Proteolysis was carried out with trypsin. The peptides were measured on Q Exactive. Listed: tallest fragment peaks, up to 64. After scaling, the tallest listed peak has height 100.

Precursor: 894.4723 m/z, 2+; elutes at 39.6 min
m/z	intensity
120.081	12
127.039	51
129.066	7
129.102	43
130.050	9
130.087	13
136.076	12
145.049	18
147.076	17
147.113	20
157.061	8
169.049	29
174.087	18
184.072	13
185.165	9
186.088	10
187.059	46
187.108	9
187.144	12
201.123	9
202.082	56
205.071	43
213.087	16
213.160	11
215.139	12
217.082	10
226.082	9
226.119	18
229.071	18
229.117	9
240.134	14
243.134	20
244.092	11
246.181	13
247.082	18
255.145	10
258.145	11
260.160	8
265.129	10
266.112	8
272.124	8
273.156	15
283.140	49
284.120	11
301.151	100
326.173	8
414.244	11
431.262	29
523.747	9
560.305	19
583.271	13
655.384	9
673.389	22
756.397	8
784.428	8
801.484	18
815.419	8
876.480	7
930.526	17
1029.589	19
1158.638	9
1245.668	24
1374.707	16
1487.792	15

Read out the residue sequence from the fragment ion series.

The 2+ precursor at m/z 894.4723 corresponds to a neutral mass of 1786.930 Da.

y series, read from the C-terminus, starting from water plus a proton (19.018):
y1 147.113: +128.095 = K
y2 246.181: +99.068 = V
y4 431.262: +185.081 = a gap that may be A + N, or G + Q (this step gives no order)
y5 560.305: +129.043 = E
y6 673.389: +113.084 = L/I
y7 801.484: +128.095 = K
y8 930.526: +129.042 = E
y9 1029.589: +99.063 = V
y10 1158.638: +129.049 = E
y11 1245.668: +87.030 = S
y12 1374.707: +129.039 = E
y13 1487.792: +113.085 = L/I
Difference between MH+ and the last y ion: 300.15 = an open gap

Here is the b series, read from the N-terminus and starting from a proton (1.007):
b2 202.082: +201.075 = a gap that may be N + S (this step gives no order)
b3 301.151: +99.069 = V

What the steps support is {201.075}VLESEVEKLE{185.081}VK; they leave the rest open. Mass does not tell L from I, so L stands for either.

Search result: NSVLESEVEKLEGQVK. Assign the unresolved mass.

NS accounts for the 201.075 gap (calc. 201.075).
GQ accounts for the 185.081 gap (calc. 185.080).
Calculated mass 1786.931 Da; observed 1786.930 Da.

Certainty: very strong
Peak assignments: 147.11 [y1], 246.18 [y2], 431.26 [y4], 560.31 [y5], 673.39 [y6], 801.48 [y7], 930.53 [y8], 1029.59 [y9], 1158.64 [y10], 1245.67 [y11], 1374.71 [y12], 1487.79 [y13], 202.08 [b2], 301.15 [b3], 129.10 [y1-H2O], 130.09 [y1-NH3], 655.38 [y6-H2O], 184.07 [b2-H2O], 283.14 [b3-H2O], 174.09 [a2], 273.16 [a3], 185.17 [VL-CO internal], 186.09 [GQ internal], 187.11 [SV internal], 201.12 [EV-CO internal], 213.16 [VL internal], 215.14 [LE-CO internal], 217.08 [ES internal], 229.12 [EV internal], 240.13 [EK-H2O internal], 243.13 [LE internal], 258.15 [EK internal]